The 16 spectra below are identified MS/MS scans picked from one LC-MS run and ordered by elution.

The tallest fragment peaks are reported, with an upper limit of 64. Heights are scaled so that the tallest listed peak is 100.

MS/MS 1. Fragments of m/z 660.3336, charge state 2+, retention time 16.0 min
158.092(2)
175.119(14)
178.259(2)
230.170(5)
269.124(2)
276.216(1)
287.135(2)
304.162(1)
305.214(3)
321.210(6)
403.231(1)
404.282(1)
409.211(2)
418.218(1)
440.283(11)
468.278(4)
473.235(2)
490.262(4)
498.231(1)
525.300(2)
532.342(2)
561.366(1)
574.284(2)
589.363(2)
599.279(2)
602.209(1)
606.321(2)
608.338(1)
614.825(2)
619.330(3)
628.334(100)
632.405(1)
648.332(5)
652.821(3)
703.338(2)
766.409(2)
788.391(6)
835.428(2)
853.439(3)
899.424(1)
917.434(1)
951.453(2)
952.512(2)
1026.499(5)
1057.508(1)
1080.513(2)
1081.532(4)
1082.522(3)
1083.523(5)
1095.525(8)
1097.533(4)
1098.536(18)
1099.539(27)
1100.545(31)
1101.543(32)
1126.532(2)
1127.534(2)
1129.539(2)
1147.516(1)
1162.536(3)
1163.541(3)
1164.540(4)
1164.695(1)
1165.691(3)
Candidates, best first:
- [+304.2071]-YGM[+15.9949]GTSVER: 90%
Ions assigned:
628.334,precursor-CH4SO++
175.119,y1
440.283,a1
788.391,y8-CH4SO
648.332,y6
468.278,b1
490.262,y4
853.439,b6-CH4SO
305.214,tag ion
525.300,b2
1127.534,b8-H2O
287.135,y2-NH3
574.284,y5-NH3
473.235,y4-NH3
158.092,y1-NH3
952.512,b7-CH4SO
766.409,b5-CH4SO
403.231,y3
917.434,b6
304.162,y2
608.338,b3-CH4SO
899.424,b6-H2O

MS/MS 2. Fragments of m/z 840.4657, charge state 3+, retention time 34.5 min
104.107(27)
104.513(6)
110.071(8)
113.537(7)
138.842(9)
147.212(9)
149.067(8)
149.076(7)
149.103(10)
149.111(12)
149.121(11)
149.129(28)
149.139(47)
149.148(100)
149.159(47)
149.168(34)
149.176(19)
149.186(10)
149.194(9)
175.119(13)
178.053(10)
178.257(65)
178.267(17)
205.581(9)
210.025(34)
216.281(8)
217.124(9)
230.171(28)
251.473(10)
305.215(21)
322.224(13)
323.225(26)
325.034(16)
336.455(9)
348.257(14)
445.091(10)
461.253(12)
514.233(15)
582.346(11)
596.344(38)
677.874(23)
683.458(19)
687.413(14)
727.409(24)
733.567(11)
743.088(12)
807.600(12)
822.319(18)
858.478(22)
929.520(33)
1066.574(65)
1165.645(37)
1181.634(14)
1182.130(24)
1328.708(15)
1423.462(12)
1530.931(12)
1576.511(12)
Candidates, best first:
- [+304.2071]-K[+304.2071]MEGHYVHAGNILGTQR: 99%
Ions assigned:
1066.574,y10
596.344,b5++
1165.645,y11
929.520,y9
727.409,b7++
677.874,b6++
858.478,y8
305.215,tag ion
1328.708,y12
687.413,y6
175.119,y1
110.071,Imm-H

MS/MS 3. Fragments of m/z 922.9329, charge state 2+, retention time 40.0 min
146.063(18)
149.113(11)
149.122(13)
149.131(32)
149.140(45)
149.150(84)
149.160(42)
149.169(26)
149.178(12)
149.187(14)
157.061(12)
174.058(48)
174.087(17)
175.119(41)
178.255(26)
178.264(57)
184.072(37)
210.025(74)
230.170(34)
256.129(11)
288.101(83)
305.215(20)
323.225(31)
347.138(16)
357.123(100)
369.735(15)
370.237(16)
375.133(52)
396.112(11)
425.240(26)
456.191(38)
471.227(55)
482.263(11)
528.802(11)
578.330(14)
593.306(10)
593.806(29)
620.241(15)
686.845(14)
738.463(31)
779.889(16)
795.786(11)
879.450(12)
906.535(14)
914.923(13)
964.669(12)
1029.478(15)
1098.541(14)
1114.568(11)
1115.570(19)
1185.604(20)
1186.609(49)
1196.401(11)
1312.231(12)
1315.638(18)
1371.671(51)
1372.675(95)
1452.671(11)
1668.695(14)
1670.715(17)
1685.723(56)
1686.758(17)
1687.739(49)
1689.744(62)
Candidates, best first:
- [+42.0106]-MNSVGEAC[+57.0215]TDMK[+304.2071]R: 99%
Ions assigned:
357.123,b3-H2O
288.101,b2
375.133,b3
1371.671,y9
174.058,b1
175.119,y1
456.191,b4-H2O
738.463,y3
1185.604,y7
305.215,tag ion
146.063,a1
347.138,a3
1114.568,y6
593.306,y7++

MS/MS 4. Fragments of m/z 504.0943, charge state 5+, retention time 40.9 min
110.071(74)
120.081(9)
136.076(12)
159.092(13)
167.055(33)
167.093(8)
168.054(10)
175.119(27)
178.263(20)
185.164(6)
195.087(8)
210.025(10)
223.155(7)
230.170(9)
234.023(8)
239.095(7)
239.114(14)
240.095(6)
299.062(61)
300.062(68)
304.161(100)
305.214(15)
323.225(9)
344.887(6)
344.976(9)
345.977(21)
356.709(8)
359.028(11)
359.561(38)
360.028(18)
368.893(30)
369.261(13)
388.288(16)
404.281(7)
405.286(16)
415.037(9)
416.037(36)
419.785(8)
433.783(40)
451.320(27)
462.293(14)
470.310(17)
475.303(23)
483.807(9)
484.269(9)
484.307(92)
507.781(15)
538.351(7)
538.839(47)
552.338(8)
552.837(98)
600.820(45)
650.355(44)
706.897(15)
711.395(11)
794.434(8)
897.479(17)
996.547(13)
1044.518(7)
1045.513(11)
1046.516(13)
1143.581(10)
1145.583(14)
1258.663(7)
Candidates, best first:
- [+304.2071]-K[+304.2071]ETHIVWYK[+304.2071]DER: 99%
Ions assigned:
304.161,y2
552.837,b4++
484.307,b3++
110.071,Imm-H
600.820,y6++
650.355,y7++
433.783,b2++
368.893,b4+++
175.119,y1
475.303,b3-H2O++
897.479,int(WYK[+304.2071]D)
706.897,y8++
305.214,tag ion
507.781,y5++
239.114,int(TH)
369.261,b1++
996.547,y5-H2O
159.092,Imm-W
136.076,Imm-Y
711.395,int(YK[+304.2071]D)

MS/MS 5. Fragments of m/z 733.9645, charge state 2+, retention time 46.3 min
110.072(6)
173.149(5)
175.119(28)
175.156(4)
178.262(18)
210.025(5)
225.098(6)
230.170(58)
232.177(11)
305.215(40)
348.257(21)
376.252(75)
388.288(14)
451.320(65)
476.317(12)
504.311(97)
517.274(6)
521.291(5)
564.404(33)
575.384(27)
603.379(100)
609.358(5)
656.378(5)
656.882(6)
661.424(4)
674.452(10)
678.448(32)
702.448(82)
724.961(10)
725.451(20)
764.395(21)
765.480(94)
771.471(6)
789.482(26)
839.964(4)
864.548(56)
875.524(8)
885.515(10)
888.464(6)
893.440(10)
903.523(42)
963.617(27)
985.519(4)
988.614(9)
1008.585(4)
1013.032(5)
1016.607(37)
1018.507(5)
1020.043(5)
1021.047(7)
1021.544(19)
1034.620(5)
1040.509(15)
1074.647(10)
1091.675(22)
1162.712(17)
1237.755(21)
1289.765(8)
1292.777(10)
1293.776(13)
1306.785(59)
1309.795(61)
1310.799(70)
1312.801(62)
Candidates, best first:
- [+304.2071]-AQVVSNLK[+304.2071]: 99%
Ions assigned:
603.379,b3
504.311,b2
765.480,y4
702.448,b4
376.252,b1
451.320,y1
864.548,y5
903.523,b6
305.215,tag ion
1016.607,b7
564.404,y2
678.448,y3
963.617,y6
575.384,a3
789.482,b5
1091.675,y7
348.257,a1
725.451,precursor-NH3++
476.317,a2
724.961,precursor-H2O++
674.452,a4
885.515,b6-H2O
1074.647,y7-NH3
988.614,a7
875.524,a6
771.471,b5-H2O
661.424,y3-NH3

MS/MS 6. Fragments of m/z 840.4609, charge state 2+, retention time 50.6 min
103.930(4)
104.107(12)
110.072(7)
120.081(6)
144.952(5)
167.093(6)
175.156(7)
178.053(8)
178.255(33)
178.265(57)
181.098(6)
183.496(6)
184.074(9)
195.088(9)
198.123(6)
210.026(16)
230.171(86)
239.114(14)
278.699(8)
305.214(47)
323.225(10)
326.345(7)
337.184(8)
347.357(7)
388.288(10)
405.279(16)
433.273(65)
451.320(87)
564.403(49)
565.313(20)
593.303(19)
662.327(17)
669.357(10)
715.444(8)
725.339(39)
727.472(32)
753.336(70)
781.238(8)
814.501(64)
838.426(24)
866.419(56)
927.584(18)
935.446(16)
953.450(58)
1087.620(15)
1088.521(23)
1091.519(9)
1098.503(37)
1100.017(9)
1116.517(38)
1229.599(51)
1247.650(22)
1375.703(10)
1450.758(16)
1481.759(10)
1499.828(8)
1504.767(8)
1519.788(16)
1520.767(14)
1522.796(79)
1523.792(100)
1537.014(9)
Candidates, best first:
- [+304.2071]-QC[+57.0215]C[+57.0215]ISYLK[+304.2071]: 99%
Ions assigned:
451.320,y1
753.336,b3
433.273,b1
814.501,y4
953.450,b5
866.419,b4
1229.599,b7
564.403,y2
305.214,tag ion
725.339,a3
1116.517,b6
1098.503,b6-H2O
727.472,y3
838.426,a4
1088.521,a6
1247.650,y7
565.313,a2
593.303,b2
927.584,y5
935.446,b5-H2O
405.279,a1
1087.620,y6

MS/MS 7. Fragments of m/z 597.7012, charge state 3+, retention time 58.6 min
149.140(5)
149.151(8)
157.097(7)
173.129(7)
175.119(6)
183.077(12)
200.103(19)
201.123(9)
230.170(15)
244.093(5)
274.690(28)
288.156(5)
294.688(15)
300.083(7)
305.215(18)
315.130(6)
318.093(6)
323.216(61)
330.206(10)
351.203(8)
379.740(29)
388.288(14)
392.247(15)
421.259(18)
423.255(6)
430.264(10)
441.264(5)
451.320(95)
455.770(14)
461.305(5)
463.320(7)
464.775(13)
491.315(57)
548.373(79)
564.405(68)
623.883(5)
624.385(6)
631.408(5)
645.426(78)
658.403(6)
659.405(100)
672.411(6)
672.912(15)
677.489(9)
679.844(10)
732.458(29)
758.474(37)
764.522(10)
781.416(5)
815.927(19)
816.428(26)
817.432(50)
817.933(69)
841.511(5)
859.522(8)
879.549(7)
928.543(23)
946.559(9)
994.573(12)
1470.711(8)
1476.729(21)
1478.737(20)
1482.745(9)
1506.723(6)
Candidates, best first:
- [+304.2071]-SVPAVTSLSPPK[+304.2071]: 99%
Ions assigned:
659.405,b4
451.320,y1
548.373,y2
645.426,y3
323.216,y3++
491.315,b2
758.474,b5
732.458,y4
274.690,y2++
928.543,b7-H2O
305.215,tag ion
392.247,b1
201.123,int(VT)
946.559,b7
859.522,b6
463.320,a2
173.129,int(VT-CO)
631.408,a4
841.511,b6-H2O
288.156,int(VTS)

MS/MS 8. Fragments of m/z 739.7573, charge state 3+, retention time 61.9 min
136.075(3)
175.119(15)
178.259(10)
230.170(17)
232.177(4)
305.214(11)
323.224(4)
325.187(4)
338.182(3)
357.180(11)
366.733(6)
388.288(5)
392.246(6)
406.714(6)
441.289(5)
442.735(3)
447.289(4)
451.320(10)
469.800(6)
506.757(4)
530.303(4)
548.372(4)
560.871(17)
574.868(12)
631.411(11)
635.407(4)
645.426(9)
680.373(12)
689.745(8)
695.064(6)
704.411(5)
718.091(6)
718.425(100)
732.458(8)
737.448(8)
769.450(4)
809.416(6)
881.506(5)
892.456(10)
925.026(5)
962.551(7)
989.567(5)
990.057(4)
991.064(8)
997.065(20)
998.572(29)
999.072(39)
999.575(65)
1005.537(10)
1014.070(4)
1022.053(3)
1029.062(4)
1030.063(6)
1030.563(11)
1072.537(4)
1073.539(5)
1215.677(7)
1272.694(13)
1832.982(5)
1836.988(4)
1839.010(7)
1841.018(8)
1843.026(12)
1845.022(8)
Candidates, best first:
- [+304.2071]-SGK[+304.2071]GPILM[+15.9949]ELQTYR: 90%
Ions assigned:
718.425,precursor-CH4SO+++
175.119,y1
1272.694,y11-CH4SO
680.373,y5
574.868,b6++
631.411,b7++
305.214,tag ion
1005.537,y8-CH4SO
892.456,y7-CH4SO
1215.677,y10-CH4SO
469.800,b4++
392.246,b1
809.416,y6
881.506,b11-NH3++
441.289,b3++
769.450,b9++
338.182,y2
136.075,Imm-Y

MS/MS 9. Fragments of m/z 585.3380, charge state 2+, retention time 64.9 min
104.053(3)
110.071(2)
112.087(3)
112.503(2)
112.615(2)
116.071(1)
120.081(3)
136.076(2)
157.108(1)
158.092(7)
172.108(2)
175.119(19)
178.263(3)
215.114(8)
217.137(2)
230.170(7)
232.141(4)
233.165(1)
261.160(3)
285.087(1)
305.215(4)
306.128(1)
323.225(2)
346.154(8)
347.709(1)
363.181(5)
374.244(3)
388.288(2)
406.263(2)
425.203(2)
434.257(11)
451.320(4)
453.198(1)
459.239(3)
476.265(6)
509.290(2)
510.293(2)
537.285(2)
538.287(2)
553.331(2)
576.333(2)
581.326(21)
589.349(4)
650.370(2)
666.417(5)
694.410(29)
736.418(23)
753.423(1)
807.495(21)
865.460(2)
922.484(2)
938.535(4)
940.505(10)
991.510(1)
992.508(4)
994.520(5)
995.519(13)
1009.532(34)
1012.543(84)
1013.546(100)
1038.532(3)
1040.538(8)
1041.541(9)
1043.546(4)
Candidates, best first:
- [+304.2071]-EFILMGR: 99%
Ions assigned:
694.410,b3
736.418,y6
581.326,b2
807.495,b4
175.119,y1
434.257,b1
215.114,y2-NH3
346.154,y3-NH3
158.092,y1-NH3
476.265,y4
666.417,a3
363.181,y3
232.141,y2
938.535,b5
305.215,tag ion
589.349,y5
120.081,Imm-F
374.244,int(FIL)
112.087,Imm-R-NH3
104.053,Imm-M
459.239,y4-NH3
406.263,a1
576.333,precursor-H2O++
553.331,a2
157.108,y1-H2O

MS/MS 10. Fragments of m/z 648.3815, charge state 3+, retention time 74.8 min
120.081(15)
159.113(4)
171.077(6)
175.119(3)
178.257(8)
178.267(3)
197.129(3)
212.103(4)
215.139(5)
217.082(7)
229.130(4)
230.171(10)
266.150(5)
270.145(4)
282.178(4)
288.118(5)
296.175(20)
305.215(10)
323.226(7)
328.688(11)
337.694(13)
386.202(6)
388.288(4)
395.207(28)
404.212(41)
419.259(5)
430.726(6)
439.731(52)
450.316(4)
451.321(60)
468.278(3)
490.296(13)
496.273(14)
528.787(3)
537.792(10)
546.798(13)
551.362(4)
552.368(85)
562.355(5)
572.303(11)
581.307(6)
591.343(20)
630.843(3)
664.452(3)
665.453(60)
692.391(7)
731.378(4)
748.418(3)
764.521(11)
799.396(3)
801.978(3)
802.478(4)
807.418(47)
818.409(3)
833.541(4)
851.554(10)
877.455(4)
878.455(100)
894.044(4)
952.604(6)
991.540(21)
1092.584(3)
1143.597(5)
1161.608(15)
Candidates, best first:
- [+304.2071]-NATTDALTSVLTK[+304.2071]: 99%
Ions assigned:
878.455,b6
552.368,y2
665.453,y3
451.321,y1
807.418,b5
991.540,b7
591.343,b3
1161.608,b9-H2O
490.296,b2
764.521,y4
851.554,y5
305.215,tag ion
217.082,int(TD)
692.391,b4
952.604,y6
419.259,b1
288.118,int(TDA)
215.139,int(LT)
833.541,y5-H2O
197.129,int(LT-H2O)
1092.584,b8

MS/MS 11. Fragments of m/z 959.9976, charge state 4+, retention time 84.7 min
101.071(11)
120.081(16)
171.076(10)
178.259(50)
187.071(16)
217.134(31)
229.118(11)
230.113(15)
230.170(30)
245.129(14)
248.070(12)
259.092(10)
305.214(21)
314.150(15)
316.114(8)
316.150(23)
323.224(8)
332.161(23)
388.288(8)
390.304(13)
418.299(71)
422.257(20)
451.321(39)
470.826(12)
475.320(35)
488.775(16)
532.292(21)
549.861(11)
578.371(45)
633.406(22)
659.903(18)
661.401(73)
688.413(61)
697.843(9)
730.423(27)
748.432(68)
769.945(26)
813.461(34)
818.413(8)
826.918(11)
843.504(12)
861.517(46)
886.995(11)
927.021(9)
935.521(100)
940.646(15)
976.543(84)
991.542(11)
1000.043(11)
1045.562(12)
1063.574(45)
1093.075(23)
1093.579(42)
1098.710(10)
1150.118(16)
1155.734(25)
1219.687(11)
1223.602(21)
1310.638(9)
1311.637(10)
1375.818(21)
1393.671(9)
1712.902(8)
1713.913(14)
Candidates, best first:
- [+304.2071]-IGWSLDSC[+57.0215]STQLGEEPFSYGYGGTGK[+304.2071]K[+304.2071]: 99%
Ions assigned:
935.521,y12++
976.543,b6
661.401,b3
418.299,b1
748.432,b4
688.413,y8++
861.517,b5
578.371,y6++
1063.574,b7
1093.579,y15++ isotope
451.321,y1
475.320,b2
813.461,y10++
217.134,int(PF-CO)
730.423,b4-H2O
769.945,y9++
1155.734,y6
1093.075,y15++
316.150,int(SLD)
332.161,int(PFS)
633.406,a3
1375.818,y8
305.214,tag ion
1223.602,b8
659.903,y7++
187.071,int(GE)
120.081,Imm-F
230.113,int(TQ)
940.646,y3
314.150,int(PFS-H2O)
245.129,int(PF)
390.304,a1
1045.562,b7-H2O
843.504,b5-H2O
248.070,int(SC[+57.0215])
470.826,y3++
549.861,y5++
101.071,Imm-Q
886.995,y11++
229.118,int(LD)
1000.043,y13++
1098.710,y5
1311.637,b9 isotope
259.092,int(EE)
1310.638,b9
1393.671,b10-H2O
316.114,int(GEE)

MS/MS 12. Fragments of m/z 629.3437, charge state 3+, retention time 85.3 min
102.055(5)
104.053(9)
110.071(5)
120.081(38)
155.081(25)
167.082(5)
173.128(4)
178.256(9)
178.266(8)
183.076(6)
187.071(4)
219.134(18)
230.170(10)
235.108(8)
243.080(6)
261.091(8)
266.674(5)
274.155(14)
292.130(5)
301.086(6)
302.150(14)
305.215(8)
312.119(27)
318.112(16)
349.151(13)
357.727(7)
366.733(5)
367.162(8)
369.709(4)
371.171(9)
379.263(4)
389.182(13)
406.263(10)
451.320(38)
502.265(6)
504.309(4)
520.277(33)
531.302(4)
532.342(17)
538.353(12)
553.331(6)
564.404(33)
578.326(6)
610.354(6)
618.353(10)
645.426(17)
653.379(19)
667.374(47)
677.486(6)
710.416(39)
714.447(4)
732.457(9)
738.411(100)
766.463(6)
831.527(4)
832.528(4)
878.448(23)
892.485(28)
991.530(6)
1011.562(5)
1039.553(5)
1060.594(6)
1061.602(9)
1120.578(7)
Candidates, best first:
- [+304.2071]-SWWGGLEIDSK[+304.2071]: 90%
Ions assigned:
451.320,y1
878.448,b5
653.379,y3
538.353,y2
305.215,tag ion
1120.578,b7
991.530,b6
578.326,b2
766.463,y4
102.055,Imm-E

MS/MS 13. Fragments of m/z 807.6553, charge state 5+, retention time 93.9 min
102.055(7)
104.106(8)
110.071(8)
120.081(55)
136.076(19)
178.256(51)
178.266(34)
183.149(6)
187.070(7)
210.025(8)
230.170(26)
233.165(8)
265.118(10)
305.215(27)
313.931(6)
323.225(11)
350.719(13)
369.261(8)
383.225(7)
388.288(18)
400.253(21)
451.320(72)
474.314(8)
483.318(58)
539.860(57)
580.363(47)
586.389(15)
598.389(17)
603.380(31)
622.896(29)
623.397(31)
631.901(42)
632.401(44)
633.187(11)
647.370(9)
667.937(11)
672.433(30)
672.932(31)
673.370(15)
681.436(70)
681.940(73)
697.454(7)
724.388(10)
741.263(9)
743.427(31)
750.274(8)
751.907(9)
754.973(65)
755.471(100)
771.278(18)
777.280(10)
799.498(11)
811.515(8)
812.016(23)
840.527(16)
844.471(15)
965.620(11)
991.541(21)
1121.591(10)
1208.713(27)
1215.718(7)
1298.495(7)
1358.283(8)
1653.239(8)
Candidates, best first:
- [+304.2071]-K[+304.2071]IDIPSVFIGESSANSLK[+304.2071]DEFTYEK[+304.2071]: 99%
Ions assigned:
755.471,b8++ isotope
681.940,b7++ isotope
451.320,y1
681.436,b7++
754.973,b8++
483.318,b3++
539.860,b4++
120.081,Imm-F
580.363,y2
632.401,b6++ isotope
631.901,b6++
623.397,b6-H2O++ isotope
672.932,b7-H2O++ isotope
743.427,y3
672.433,b7-H2O++
622.896,b6-H2O++
305.215,tag ion
991.541,y5
136.076,Imm-Y
844.471,y4
965.620,b3
265.118,int(TY)
474.314,b3-H2O++
811.515,b9++
369.261,b1++
102.055,Imm-E
187.070,int(GE)

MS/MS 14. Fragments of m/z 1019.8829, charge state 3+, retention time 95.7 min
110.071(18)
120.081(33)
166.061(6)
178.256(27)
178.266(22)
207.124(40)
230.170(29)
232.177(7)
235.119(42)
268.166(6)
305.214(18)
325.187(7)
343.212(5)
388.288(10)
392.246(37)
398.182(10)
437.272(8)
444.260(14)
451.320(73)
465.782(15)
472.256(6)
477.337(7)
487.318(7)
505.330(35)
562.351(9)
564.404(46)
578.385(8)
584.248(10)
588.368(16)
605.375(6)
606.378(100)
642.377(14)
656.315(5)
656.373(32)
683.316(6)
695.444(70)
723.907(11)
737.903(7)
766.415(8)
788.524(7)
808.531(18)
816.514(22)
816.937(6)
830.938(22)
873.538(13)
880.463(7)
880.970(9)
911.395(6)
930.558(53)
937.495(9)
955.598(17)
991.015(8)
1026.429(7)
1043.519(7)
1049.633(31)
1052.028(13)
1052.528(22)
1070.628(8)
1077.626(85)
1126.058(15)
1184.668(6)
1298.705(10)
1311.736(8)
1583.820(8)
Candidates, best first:
- [+304.2071]-SITPLGGFPHYGEVNNDFIMLK[+304.2071]: 99%
Ions assigned:
606.378,b3
1077.626,b8
451.320,y1
695.444,y3
930.558,b7
564.404,y2
235.119,int(PH)
207.124,int(PH-CO)
392.246,b1
505.330,b2
120.081,Imm-F
656.373,b10++
1049.633,a8
1052.528,b17++ isotope
816.514,b5
830.938,b13++
808.531,y4
110.071,Imm-H
305.214,tag ion
955.598,y5
588.368,b3-H2O
1052.028,b17++
873.538,b6
584.248,int(PHYGE)
1298.705,y8
398.182,int(PHY)
937.495,b15++
880.970,b14++ isotope
1070.628,y6
766.415,b12++
991.015,y14++
578.385,a3
1311.736,b10
880.463,b14++
737.903,b11++
477.337,a2
325.187,int(PLGG)
487.318,b2-H2O
788.524,a5
1043.519,b17-NH3++
268.166,int(PLG)
1184.668,y7
472.256,int(PLGGF)
683.316,int(PHYGEV)

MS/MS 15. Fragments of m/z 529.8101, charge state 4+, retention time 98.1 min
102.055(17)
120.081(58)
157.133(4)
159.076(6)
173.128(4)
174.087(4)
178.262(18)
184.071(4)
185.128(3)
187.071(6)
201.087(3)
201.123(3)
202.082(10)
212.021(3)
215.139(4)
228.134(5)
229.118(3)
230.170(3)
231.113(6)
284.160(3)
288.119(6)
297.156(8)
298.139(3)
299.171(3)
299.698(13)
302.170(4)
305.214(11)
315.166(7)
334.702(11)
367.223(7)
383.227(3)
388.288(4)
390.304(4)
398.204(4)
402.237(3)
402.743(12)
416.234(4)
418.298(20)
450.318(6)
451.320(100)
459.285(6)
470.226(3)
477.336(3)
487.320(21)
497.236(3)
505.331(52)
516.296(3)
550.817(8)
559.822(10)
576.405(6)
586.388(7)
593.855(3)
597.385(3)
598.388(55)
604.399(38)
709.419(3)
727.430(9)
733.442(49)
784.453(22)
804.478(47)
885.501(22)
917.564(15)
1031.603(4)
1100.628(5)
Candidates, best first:
- [+304.2071]-LSVEALNSLTGEFK[+304.2071]: 99%
Ions assigned:
451.320,y1
120.081,Imm-F
598.388,y2
505.331,b2
733.442,b4
804.478,b5
604.399,b3
784.453,y4
885.501,y5
487.320,b2-H2O
418.298,b1
102.055,Imm-E
917.564,b6
299.698,y2++
305.214,tag ion
202.082,int(NS)
727.430,y3
297.156,int(LNS-H2O)
315.166,int(LNS)
586.388,b3-H2O
187.071,int(GE)
576.405,a3
159.076,int(TG)
288.119,int(TGE)
1100.628,b8-H2O
228.134,int(LN)
390.304,a1
1031.603,b7
173.128,int(SL-CO)
215.139,int(LT)
157.133,int(AL-CO)
174.087,int(NS-CO)
184.071,int(NS-H2O)
302.170,int(SLT)
299.171,int(ALN)
201.123,int(SL)
284.160,int(SLT-H2O)
229.118,int(VE)
477.336,a2
185.128,int(AL)
201.087,int(EA)
709.419,y3-H2O

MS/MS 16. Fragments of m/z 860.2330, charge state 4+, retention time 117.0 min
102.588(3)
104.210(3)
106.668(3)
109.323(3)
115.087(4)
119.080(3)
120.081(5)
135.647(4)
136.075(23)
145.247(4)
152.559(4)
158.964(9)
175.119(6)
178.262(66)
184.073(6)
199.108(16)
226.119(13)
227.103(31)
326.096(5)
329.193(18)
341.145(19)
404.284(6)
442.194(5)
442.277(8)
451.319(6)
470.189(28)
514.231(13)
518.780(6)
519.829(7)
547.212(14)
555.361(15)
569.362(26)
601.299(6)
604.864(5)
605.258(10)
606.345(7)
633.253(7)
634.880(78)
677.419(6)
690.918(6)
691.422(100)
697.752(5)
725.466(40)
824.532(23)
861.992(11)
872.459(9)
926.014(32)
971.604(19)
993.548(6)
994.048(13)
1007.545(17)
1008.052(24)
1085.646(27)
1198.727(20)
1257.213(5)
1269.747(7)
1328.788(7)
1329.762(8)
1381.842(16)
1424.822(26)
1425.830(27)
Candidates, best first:
- [+304.2071]-VSDK[+304.2071]VMIPQDEYPEINFVGLLIGPR: 99%
Ions assigned:
691.422,b7++
634.880,b6++
725.466,y7
926.014,b11++
227.103,int(PE)
470.189,int(PQDE)
1085.646,y10
1425.830,y13 isotope
1424.822,y13
569.362,b5++
1008.052,b12++ isotope
136.075,Imm-Y
824.532,y8
1198.727,y11
341.145,int(PQD)
971.604,y9
329.193,y3
1007.545,b12++
1381.842,b7
199.108,int(PE-CO)
555.361,y5
226.119,int(PQ)
442.277,y4
519.829,b4++
606.345,b3
633.253,int(PQDEY)
404.284,b1
175.119,y1
601.299,int(PEINF)
120.081,Imm-F

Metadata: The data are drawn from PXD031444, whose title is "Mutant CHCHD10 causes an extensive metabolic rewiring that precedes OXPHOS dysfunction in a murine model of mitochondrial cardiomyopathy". Organism of origin: Mus musculus. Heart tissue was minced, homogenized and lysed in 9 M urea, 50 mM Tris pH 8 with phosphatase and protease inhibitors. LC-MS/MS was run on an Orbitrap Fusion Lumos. Enzyme used for proteolysis: trypsin. MS/MS on Orbitrap Fusion Lumos, fragmentation by HCD.